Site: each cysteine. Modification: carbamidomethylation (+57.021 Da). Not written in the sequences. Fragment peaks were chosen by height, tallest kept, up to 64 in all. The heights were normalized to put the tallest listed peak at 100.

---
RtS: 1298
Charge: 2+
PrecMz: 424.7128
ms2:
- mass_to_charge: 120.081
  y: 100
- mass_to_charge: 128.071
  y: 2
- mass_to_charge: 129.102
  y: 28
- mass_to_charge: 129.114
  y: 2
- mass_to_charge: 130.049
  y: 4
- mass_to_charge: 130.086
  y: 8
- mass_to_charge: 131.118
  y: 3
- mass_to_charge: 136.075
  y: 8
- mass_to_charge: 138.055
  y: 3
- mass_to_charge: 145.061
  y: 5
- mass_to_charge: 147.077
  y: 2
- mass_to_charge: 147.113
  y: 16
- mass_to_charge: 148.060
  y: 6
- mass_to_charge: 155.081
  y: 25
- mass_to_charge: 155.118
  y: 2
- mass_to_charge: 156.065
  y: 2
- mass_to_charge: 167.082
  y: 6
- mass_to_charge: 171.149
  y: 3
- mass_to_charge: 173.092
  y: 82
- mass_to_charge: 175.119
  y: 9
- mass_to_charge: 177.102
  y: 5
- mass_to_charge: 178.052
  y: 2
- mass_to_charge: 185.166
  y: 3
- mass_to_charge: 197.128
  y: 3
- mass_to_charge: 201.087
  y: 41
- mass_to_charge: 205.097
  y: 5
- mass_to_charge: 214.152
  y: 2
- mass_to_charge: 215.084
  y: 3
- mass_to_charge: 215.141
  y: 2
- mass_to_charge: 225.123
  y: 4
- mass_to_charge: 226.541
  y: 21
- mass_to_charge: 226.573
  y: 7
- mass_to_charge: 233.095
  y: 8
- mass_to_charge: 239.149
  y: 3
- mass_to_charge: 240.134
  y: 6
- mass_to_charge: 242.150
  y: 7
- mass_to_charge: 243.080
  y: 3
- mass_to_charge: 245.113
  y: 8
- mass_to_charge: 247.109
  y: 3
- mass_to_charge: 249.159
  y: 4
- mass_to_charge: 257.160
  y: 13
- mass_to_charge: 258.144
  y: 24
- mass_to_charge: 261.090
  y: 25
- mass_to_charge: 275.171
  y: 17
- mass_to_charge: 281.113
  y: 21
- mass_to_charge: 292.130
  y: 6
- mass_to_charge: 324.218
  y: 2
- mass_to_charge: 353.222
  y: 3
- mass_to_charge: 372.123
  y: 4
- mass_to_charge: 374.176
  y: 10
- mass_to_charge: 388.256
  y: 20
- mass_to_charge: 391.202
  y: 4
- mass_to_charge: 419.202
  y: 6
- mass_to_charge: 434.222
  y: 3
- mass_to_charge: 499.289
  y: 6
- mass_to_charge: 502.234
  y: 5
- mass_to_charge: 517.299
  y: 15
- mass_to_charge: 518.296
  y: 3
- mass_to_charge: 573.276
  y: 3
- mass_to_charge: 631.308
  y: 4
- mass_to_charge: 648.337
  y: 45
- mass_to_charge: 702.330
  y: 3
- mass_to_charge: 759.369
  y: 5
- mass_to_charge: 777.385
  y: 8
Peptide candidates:
  AEMELQK: near certain, 99%
Calculated monoisotopic mass: 847.4110 Da
Explained intensity: 55%
Backbone bonds with an ion: 6 of 6
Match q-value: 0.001
Protein match: O-antigen ligase family protein (CBS1_09395, A0AAE6CEF7)
Species: Fervidobacterium changbaicum
Order taken from the database: none
Fragment annotation: y1-H2O = 129.10, y1-NH3 = 130.09, y1 = 147.11, a2 = 173.09, b2 = 201.09, int EM-CO = 233.10, int LQ = 242.15, int EM-H2O = 243.08, y2-H2O = 257.16, y2-NH3 = 258.14, int EM = 261.09, y2 = 275.17, int MEL = 374.18, y3 = 388.26, y4-H2O = 499.29, int MELQ = 502.23, y4 = 517.30, y5-NH3 = 631.31, y5 = 648.34, y6-H2O = 759.37, y6 = 777.39

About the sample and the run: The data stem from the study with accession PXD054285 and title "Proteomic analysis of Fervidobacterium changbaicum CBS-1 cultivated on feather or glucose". Biological source: Fervidobacterium changbaicum. Experimental condition: strain: CBS-1; genome: CP026721. Digestion: trypsin. The mass spectrometer used for acquisition was Orbitrap Exploris 480.